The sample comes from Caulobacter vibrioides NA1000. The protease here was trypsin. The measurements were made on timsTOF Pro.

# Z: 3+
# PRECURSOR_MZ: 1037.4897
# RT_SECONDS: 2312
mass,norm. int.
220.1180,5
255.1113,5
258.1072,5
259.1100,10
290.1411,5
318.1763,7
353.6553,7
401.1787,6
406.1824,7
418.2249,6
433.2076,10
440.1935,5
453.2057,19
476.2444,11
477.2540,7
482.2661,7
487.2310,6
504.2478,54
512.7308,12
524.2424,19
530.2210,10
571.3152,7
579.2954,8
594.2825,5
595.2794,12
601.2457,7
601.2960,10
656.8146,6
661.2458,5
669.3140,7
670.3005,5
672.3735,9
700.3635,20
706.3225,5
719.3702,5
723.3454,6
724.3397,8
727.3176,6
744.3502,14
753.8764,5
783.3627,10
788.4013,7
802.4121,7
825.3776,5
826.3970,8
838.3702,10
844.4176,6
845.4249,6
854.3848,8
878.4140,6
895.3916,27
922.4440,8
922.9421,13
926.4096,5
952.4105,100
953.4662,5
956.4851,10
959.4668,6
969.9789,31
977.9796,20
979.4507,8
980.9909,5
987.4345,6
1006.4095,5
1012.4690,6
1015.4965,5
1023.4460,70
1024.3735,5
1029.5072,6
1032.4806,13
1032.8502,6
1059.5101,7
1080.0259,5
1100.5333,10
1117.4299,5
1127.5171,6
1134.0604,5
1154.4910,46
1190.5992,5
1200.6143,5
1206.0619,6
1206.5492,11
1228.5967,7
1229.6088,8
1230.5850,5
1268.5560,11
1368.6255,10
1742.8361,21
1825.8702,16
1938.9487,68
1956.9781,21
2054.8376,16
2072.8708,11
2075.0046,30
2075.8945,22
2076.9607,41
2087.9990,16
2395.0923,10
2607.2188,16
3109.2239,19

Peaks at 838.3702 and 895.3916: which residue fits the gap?
A difference of 57.0214 is observed; it matches glycine (G), residue mass 57.0215.

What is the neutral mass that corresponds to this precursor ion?
It comes to 3109.447 Da, via (m/z − 1.00728) × 3.

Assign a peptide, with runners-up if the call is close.
1. AFVDAPVSGGQAGAESGQLTIMAGGDQAAYDR 99%

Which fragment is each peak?
258.1072 int(GAE) | 290.1411 y2 | 318.1763 b3 | 353.6553 y6-NH3(2+) | 433.2076 b4 | 453.2057 y3 | 504.2478 b5 | 524.2424 y4 | 595.2794 y5 | 601.2960 b6 | 672.3735 a7 | 700.3635 b7 | 706.3225 y6-NH3 | 723.3454 y6 | 825.3776 y16-NH3(2+) | 826.3970 b9-H2O | 838.3702 y7 | 844.4176 b9 | 845.4249 b9 iso1 | 895.3916 y8 | 952.4105 y9 | 1006.4095 y10-NH3 | 1012.4690 b11-NH3 | 1023.4460 y10 | 1029.5072 b11 | 1032.4806 y21-H2O(2+) | 1100.5333 b12 | 1154.4910 y11 | 1206.0619 y25(2+) | 1228.5967 b14 | 1229.6088 b14 iso1 | 1368.6255 y13 | 1742.8361 b19 | 1825.8702 b20-H2O | 1938.9487 b21-H2O | 1956.9781 b21 | 2087.9990 b22 | 2607.2188 y27

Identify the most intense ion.
The signal at m/z 952.4105 corresponds to y9, namely the last 9 residues (GGDQAAYDR), charge 1+.

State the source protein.
3-hydroxyisobutyrate dehydrogenase (CCNA_01645, A0A0H3C9X7), residues 112 to 143.

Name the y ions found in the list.
y2, y3, y4, y5, y6, y7, y8, y9, y10, y11, y13, y25 and y27.